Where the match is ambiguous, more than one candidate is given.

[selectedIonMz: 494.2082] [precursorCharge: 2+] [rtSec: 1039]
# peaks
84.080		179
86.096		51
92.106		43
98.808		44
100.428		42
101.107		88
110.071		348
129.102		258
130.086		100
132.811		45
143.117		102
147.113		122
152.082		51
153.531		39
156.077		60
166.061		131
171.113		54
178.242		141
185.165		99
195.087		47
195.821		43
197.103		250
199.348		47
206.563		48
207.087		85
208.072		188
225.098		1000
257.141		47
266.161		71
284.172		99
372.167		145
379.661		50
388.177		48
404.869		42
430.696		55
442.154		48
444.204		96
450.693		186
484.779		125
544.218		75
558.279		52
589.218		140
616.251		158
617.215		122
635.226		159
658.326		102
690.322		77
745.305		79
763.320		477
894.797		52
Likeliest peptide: SHFGDC[+57.0215]HK
How sure: 99%
Modified residues: carbamidomethylation on C6 | Chemical formula: C41H58N14O13S | Error: -1.0 ppm | Cleavages seen: 6 of 7 | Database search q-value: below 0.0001 | Observed mass: 986.402 Da
Labelled peaks: b2 at 225.098; y6 at 763.320; Imm-H at 110.071; y1-H2O at 129.102; a2 at 197.103; y7++ at 450.693; Imm-K-NH3 at 84.080; y5 at 616.251; b3 at 372.167; y1 at 147.113; y1-NH3 at 130.086; y2 at 284.172; y3 at 444.204; Imm-K at 101.107; b2-H2O at 207.087; y6-H2O at 745.305; b5 at 544.218; y2-H2O at 266.161

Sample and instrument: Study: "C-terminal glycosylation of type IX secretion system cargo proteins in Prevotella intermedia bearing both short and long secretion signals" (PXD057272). The sample under study is from Prevotella intermedia ATCC 25611 = DSM 20706. Conditions of this sample: strain: ATCC 25611; medium: brain-heart infusion and tryptic soy broth with hemin, vitamin K and cysteine; time: 24 h growth. The protease here was trypsin. The peptides were measured on Orbitrap Fusion Lumos.